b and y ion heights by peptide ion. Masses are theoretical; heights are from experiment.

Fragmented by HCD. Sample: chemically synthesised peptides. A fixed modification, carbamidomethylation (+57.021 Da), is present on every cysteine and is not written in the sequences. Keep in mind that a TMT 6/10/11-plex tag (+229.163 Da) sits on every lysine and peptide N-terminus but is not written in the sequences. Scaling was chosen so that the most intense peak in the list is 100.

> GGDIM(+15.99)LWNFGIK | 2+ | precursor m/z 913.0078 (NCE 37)
(287.192, 7)[b(1)]  (344.213, 5)[b(2)]  (376.276, 65)[y(1)]  (459.240, 100)[b(3)]
(489.360, 13)[y(2)]  (546.381, 36)[y(3)]  (572.324, 30)[b(4)]  (693.450, 26)[y(4)]
(719.360, 13)[b(5)]  (807.493, 31)[y(5)]  (832.444, 9)[b(6)]  (993.572, 22)[y(6)]
(1018.523, 4)[b(7)]  (1106.656, 11)[y(7)]  (1132.566, 5)[b(8)]  (1279.634, 2)[b(9)]
(1336.656, 2)[b(10)]  (1449.740, 2)[b(11)]

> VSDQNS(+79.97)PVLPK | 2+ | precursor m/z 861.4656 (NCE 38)
(329.239, 14)[b(1)]  (376.276, 14)[y(1)]  (416.271, 5)[b(2)]  (473.328, 100)[y(2)]
(531.298, 32)[b(3)]  (586.413, 18)[y(3)]  (659.356, 9)[b(4)]  (685.481, 1)[y(4)]
(773.399, 11)[b(5)]  (782.534, 20)[y(5)]  (1136.519, 2)[b(8)]

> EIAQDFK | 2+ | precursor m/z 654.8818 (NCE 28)
(359.213, 42)[b(1)]  (376.276, 18)[y(1)]  (472.297, 30)[b(2)]  (523.344, 100)[y(2)]
(543.334, 19)[b(3)]  (638.371, 18)[y(3)]  (671.393, 14)[b(4)]  (766.430, 14)[y(4)]
(786.419, 86)[b(5)]  (837.467, 27)[y(5)]  (933.488, 7)[b(6)]  (950.551, 20)[y(6)]

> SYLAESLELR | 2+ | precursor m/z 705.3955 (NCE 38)
(175.119, 91)[y(1)]  (288.203, 100)[y(2)]  (317.202, 38)[b(1)]  (417.246, 6)[y(3)]
(480.266, 38)[b(2)]  (530.330, 9)[y(4)]  (593.350, 34)[b(3)]  (617.362, 28)[y(5)]
(664.387, 36)[b(4)]  (746.404, 8)[y(6)]  (793.429, 42)[b(5)]  (817.441, 21)[y(7)]
(880.461, 51)[b(6)]  (930.525, 17)[y(8)]  (993.545, 17)[b(7)]  (1093.589, 17)[y(9)]
(1122.588, 32)[b(8)]

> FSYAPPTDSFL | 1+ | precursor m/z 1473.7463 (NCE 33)
(377.239, 14)[b(1)]  (464.271, 29)[b(2)]  (627.334, 66)[b(3)]  (679.330, 10)[y(6)]
(698.371, 100)[b(4)]  (776.383, 97)[y(7)]  (795.424, 7)[b(5)]  (847.420, 3)[y(8)]
(993.524, 2)[b(7)]  (1108.551, 10)[b(8)]  (1195.583, 2)[b(9)]  (1342.652, 1)[b(10)]